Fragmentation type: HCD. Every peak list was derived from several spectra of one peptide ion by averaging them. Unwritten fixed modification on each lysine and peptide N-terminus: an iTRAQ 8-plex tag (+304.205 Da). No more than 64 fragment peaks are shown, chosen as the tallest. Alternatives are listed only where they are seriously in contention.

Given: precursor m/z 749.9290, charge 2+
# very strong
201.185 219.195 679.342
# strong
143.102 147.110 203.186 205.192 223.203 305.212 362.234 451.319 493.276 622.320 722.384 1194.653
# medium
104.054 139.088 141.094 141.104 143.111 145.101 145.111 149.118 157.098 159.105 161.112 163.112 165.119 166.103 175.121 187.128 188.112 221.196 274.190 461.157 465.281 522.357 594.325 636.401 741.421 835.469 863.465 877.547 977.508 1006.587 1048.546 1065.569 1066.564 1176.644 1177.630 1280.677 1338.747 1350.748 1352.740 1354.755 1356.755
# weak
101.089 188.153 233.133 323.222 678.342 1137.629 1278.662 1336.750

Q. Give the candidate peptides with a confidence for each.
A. GMEGAINAK, 0.99

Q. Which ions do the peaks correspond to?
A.
| m/z | ion |
|---|---|
| 104.054 | imm(M) |
| 305.212 | tag ion |
| 362.234 | b1 |
| 451.319 | y1 |
| 465.281 | a2 |
| 493.276 | b2 |
| 522.357 | y2 |
| 594.325 | a3 |
| 622.320 | b3 |
| 636.401 | y3 |
| 679.342 | b4 |
| 741.421 | parent-NH3^2 |
| 835.469 | a6 |
| 863.465 | b6 |
| 877.547 | y6 |
| 977.508 | b7 |
| 1006.587 | y7 |
| 1048.546 | b8 |
| 1137.629 | y8 |

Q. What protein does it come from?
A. Isocitrate dehydrogenase [NADP] (icd, P08200), residues 379 to 387.

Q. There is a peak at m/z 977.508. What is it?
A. That peak, m/z 977.508, is b7: the first 7 residues (GMEGAIN), charge 1+.

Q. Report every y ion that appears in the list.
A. y1, y2, y3, y6, y7 and y8.

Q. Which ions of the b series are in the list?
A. b1, b2, b3, b4, b6, b7 and b8.